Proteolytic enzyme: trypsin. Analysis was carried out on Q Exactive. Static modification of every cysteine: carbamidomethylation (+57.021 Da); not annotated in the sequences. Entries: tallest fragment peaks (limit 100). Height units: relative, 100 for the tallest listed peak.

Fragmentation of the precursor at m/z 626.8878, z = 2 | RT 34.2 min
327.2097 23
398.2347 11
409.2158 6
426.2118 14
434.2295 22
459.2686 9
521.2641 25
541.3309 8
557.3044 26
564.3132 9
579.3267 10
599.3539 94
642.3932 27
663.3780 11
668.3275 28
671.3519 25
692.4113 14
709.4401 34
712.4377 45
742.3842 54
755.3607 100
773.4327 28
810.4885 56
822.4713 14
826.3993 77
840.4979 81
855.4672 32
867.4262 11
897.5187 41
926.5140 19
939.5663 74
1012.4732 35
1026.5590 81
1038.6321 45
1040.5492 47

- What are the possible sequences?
  ITVVQIPIDVR
Confidence: 0.99

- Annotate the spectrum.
  541.3309: b_5, 599.3539: y_5, 712.4377: y_6, 840.4979: y_7, 939.5663: y_8, 1038.6321: y_9